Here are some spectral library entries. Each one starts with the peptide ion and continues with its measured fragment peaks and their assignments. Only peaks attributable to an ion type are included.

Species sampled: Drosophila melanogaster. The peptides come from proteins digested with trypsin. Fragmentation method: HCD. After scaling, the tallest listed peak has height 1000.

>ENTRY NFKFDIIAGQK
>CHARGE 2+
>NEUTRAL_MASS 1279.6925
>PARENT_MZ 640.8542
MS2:
120.08(386) [imm(F)]; 129.10(1000) [y1-H2O+];
130.09(184) [y1-NH3+]; 147.11(367) [y1+];
234.12(627) [a2+]; 258.15(85) [y2-NH3+];
262.12(104) [b2+]; 332.19(223) [y3+];
373.19(75) [b3-NH3+]; 376.19(87) [int. FDI];
403.23(284) [y4+]; 510.30(261) [y9++];
516.31(194) [y5+]; 629.40(150) [y6+];
744.43(341) [y7+]; 765.39(111) [b6+];
891.50(683) [y8+]; 1019.60(292) [y9+]
$$$$
ID confidence: 0.99

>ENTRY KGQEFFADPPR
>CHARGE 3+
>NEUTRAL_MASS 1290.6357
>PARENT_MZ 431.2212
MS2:
102.06(21) [imm(E)]; 112.09(12) [imm(R-NH3)];
120.08(958) [imm(F)]; 158.09(15) [y1-NH3+];
159.08(18) [int. AD-CO]; 175.12(248) [y1+];
185.12(75) [y3++]; 186.09(23) [int. GQ];
186.12(20) [b2+]; 187.07(39) [int. AD];
191.12(26) [int. FA-CO]; 195.11(14) [int. PP];
219.11(20) [int. FA]; 255.15(23) [y2-NH3+];
258.11(17) [int. QE]; 272.17(116) [y2+];
297.16(31) [b3-NH3+]; 314.18(27) [b3+];
315.13(32) [int. GQE]; 334.14(22) [int. FAD];
351.22(70) [y3-H2O+]; 352.20(46) [y3-NH3+];
369.23(1000) [y3+]; 405.18(18) [int. QEF];
425.22(37) [y7++]; 426.20(15) [b4-NH3+];
443.23(127) [b4+]; 462.20(22) [int. GQEF];
484.25(57) [y4+]; 555.29(77) [y5+];
562.30(41) [a5+]; 572.29(63) [b5-H2O+];
573.27(46) [b5-NH3+]; 590.30(260) [b5+];
702.37(25) [y6+]; 709.37(25) [a6+];
719.35(22) [b6-H2O+]; 720.34(16) [b6-NH3+];
737.36(146) [b6+]; 808.40(24) [b7+];
923.43(13) [b8+]
$$$$
ID confidence: 0.99

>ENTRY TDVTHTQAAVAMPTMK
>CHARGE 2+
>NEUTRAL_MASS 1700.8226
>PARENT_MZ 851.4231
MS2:
104.05(120) [imm(M)]; 110.07(211) [imm(H)];
129.10(105) [y1-H2O+]; 130.09(57) [y1-NH3+];
147.11(137) [y1+]; 171.11(57) [int. AV];
181.10(88) [int. PT-H2O]; 199.11(97) [int. PT];
217.08(93) [b2+]; 239.11(170) [int. TH];
278.15(264) [y2+]; 312.14(83) [int. MPT-H2O];
316.15(75) [b3+]; 330.15(61) [int. MPT];
379.20(72) [y3+]; 417.20(53) [b4+];
458.25(171) [y4-H2O+]; 476.26(1000) [y4+];
512.76(54) [b10++]; 526.26(135) [a5+];
536.25(108) [b5-H2O+]; 554.26(157) [b5+];
607.30(202) [y5+]; 627.31(33) [a6+];
634.32(87) [y12-H2O++]; 637.30(48) [b6-H2O+];
643.33(122) [y12++]; 655.31(178) [b6+];
678.33(222) [y6+]; 693.85(66) [y13++];
743.39(52) [y14++]; 765.36(61) [b7-H2O+];
777.40(140) [y7+]; 783.37(122) [b7+];
836.39(41) [b8-H2O+]; 842.42(145) [precursor-H2O++];
848.44(151) [y8+]; 854.40(215) [b8+];
907.43(39) [b9-H2O+]; 919.48(201) [y9+];
925.44(247) [b9+]; 1006.50(39) [b10-H2O+];
1024.51(268) [b10+]; 1030.51(55) [y10-NH3+];
1047.54(208) [y10+]; 1077.54(75) [b11-H2O+];
1095.55(445) [b11+]; 1148.59(415) [y11+];
1208.58(59) [b12-H2O+]; 1226.59(270) [b12+];
1285.65(136) [y12+]; 1386.69(53) [y13+]
$$$$
ID confidence: 0.99

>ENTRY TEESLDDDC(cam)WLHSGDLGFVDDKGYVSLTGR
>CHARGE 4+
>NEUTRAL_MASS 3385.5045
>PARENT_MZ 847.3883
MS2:
102.06(68) [imm(E)]; 110.07(57) [imm(H)];
120.08(215) [imm(F)]; 136.08(115) [imm(Y)];
159.09(81) [imm(W)]; 173.13(97) [int. SL-CO];
175.12(43) [y1+]; 199.07(53) [int. ES-H2O];
201.12(67) [int. SL]; 203.10(1000) [a2+];
213.09(82) [b2-H2O+]; 217.08(62) [int. ES];
231.10(897) [b2+]; 232.14(47) [y2+];
241.08(49) [int. EE-H2O]; 259.09(75) [int. EE];
333.19(60) [y3+]; 360.14(166) [b3+];
429.16(59) [b4-H2O+]; 447.17(78) [b4+];
490.78(82) [y9++]; 533.31(215) [y5+];
548.30(103) [y10++]; 605.81(44) [y11++];
632.38(155) [y6+]; 757.39(51) [y14++];
795.44(127) [y7+]; 813.93(93) [y15++];
814.43(142) [y15++ M+1]; 852.46(522) [y8+];
943.09(61) [y25+++]; 943.47(137) [y18++];
980.55(89) [y9+]; 1009.80(60) [y27+++];
1012.00(147) [y19++]; 1068.54(41) [y20++];
1095.58(97) [y10+]; 1210.61(171) [y11+];
1309.67(80) [y12+]
$$$$
ID confidence: 0.99